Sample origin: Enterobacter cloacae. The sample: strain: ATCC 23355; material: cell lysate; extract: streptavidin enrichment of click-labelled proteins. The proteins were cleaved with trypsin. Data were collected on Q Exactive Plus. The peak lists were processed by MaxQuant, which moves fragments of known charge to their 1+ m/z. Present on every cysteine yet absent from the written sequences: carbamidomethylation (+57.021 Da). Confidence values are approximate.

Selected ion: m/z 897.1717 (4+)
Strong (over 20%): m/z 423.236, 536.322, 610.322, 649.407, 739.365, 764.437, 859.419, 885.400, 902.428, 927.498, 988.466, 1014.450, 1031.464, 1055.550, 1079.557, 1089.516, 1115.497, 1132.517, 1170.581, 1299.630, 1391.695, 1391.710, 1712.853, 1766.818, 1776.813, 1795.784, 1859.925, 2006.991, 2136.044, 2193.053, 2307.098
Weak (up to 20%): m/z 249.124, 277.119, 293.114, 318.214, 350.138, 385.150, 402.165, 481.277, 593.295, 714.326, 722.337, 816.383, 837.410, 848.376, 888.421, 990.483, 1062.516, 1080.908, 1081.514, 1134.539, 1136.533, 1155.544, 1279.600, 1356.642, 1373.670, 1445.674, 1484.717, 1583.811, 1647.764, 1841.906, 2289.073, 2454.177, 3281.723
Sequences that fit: {"IATHILDYQDEGKVEFFEGNFTEYEEYK(+43.01)K": "highly likely"}
PTMs: carbamylation on K28
Chemical formula: C164H233N37O54
Precursor mass error: -1.3 ppm
Matched intensity: 60%
Neutral mass: 3584.658 Da
Peaks accounted for:
902.428 → y(6)
1859.925 → b(16)
2307.098 → b(20)
1132.517 → y(8)
1712.853 → b(15)
1115.497 → y(8)-17
2136.044 → b(18)
764.437 → b(7)
927.498 → b(8)
536.322 → b(5)
1031.464 → y(7)
2006.991 → b(17)
1299.630 → b(11)
739.365 → y(5)
1170.581 → b(10)
885.400 → y(6)-17
1055.550 → b(9)
1014.450 → y(7)-17
2193.053 → b(19)
423.236 → b(4)
649.407 → b(6)
610.322 → y(4)
1356.642 → b(12)
481.277 → y(3)
2454.177 → b(21)
1279.600 → y(9)
318.214 → y(2)
1583.811 → b(14)
2289.073 → b(20)-18
277.119 → internal EF
293.114 → internal EY
722.337 → y(5)-17
1134.539 → y(27)(3+)
249.124 → internal FT
1841.906 → b(16)-18
593.295 → y(4)-17